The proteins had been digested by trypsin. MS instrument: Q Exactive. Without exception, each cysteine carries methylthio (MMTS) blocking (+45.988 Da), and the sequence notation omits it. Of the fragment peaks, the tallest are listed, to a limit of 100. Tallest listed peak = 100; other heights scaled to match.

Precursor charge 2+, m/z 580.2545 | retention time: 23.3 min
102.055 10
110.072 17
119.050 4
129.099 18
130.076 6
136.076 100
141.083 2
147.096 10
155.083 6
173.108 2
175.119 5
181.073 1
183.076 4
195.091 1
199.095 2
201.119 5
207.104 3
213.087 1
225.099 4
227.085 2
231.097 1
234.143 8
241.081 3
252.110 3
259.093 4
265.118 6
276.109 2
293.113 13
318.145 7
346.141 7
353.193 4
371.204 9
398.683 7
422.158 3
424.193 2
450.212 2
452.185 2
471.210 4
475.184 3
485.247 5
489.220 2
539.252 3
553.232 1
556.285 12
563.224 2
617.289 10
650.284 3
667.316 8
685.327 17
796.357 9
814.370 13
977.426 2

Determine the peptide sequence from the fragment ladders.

Precursor: m/z 580.2545; charge: 2+; neutral mass: 1158.494 Da.

y series read C-terminus first; origin at water plus a proton (19.018):
y2 234.143: +215.125 = a gap (could be K + S, in either order)
y3 371.204: +137.061 = H
y4 485.247: +114.043 = N
y5 556.285: +71.038 = A
y6 685.327: +129.042 = E
y7 814.370: +129.043 = E
y8 977.426: +163.056 = Y
The gap from the last y ion to the whole peptide (MH+) is 182.08, which corresponds to a stretch that the mass alone does not identify

b series, read from the N-terminus, starting from a proton (1.007):
b ion 183.076: +182.069 = a stretch that the mass alone does not identify
b ion 346.141: +163.065 = Y
b ion 475.184: +129.043 = E

Combined: {182.069}YEEANH{215.125}. These steps give only the mass of each gap.

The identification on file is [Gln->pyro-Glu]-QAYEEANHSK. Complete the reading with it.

182.069 Da is [Gln->pyro-Glu]-QA, whose residues add up to 182.069.
215.125 Da is SK, whose residues add up to 215.127.
Total: 1158.494 Da calculated, 1158.494 Da from the precursor.

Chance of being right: 0.99
Ion assignments:
234.143 y2 +SK
371.204 y3 +H
485.247 y4 +N
556.285 y5 +A
685.327 y6 +E
814.370 y7 +E
977.426 y8 +Y
489.220 y8^2+
183.076 b2 +[Gln->pyro-Glu]-QA
346.141 b3 +Y
475.184 b4 +E
353.193 y3-18
539.252 y5-17
667.316 y6-18
796.357 y7-18
398.683 y7-18^2+
155.083 a2
318.145 a3
225.099 internal HS
231.097 internal EE-28
241.081 internal EE-18
252.110 internal NH
259.093 internal EE
265.118 internal YE-28
293.113 internal YE
422.158 internal YEE
102.055 imm(E)
110.072 imm(H)
136.076 imm(Y)